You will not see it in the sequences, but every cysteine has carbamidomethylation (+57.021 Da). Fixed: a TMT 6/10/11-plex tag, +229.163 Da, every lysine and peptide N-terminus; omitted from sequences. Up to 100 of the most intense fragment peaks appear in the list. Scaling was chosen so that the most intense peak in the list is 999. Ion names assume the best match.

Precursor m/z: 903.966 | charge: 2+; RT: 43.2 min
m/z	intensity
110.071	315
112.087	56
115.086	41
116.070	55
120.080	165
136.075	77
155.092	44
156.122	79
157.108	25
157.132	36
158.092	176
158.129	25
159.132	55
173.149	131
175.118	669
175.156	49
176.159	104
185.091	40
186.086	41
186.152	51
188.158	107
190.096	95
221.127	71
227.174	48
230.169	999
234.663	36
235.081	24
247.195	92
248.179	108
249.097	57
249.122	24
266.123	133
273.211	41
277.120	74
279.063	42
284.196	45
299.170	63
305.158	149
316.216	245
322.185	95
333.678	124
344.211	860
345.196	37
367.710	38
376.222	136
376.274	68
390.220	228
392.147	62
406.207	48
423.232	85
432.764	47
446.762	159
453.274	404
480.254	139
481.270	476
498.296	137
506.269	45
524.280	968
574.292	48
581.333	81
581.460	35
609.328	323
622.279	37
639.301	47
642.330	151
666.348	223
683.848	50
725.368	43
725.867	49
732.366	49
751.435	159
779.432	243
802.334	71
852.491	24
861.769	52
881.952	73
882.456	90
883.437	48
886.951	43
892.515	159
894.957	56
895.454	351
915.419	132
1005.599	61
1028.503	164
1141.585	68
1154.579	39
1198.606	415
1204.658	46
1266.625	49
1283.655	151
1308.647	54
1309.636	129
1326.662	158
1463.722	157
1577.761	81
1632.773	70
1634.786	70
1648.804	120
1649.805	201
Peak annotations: 175.118 = y1 +R, 322.185 = y2 +F, 423.232 = y3 +T, 524.280 = y4 +T, 639.301 = y5 +D, 802.334 = y6 +M[Dioxidation], 915.419 = y7 +L, 1028.503 = y8 +L, 1141.585 = y9 +L, 1198.606 = y10 +G, 1326.662 = y11 +Q, 1463.722 = y12 +H, 732.366 = y12++, 344.211 = b1 +N, 481.270 = b2 +H, 609.328 = b3 +Q, 666.348 = b4 +G, 779.432 = b5 +L, 892.515 = b6 +L, 446.762 = b6++, 1005.599 = b7 +L, 1283.655 = b9 +M[Dioxidation]D, 642.330 = b9++, 157.108 = y1-H2O, 158.092 = y1-NH3, 305.158 = y2-NH3, 406.207 = y3-NH3, 506.269 = y4-H2O, 622.279 = y5-NH3, 1308.647 = y11-H2O, 1309.636 = y11-NH3, 1266.625 = b9-NH3, 683.848 = b10-H2O++, 316.216 = a1, 453.274 = a2, 581.333 = a3, 751.435 = a5, 894.957 = parent-H2O++, 895.454 = parent-NH3++, 186.086 = QG internal, 221.127 = TF-CO internal, 227.174 = LL internal, 249.122 = TF internal, 266.123 = HQ internal, 277.120 = LM[Dioxidation] internal, 279.063 = M[Dioxidation]D internal, 284.196 = GLL internal, 299.170 = QGL internal, 392.147 = LM[Dioxidation]D internal, 110.071 = immonium H, 112.087 = immonium R-NH3, 120.080 = immonium F, 230.169 = whole tag
Top hit: NHQGLLLM[Dioxidation]DTTFR
Confidence: 0.90
PTMs: dioxidation on M8
Molecular formula: C75[13C]4H128N21[15N]O24S
Calculated mass: 1805.9297 Da
Bonds covered: 12 of 12
Measured neutral mass: 1805.917 Da

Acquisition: The specimen is from Mus musculus. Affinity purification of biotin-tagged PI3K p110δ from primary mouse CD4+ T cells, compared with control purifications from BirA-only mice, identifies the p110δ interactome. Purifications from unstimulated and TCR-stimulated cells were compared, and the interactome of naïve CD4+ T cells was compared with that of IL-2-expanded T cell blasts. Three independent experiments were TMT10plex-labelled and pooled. Proteins were cut into peptides with trypsin. The measurements used Q Exactive Plus as the mass spectrometer and HCD for fragmentation.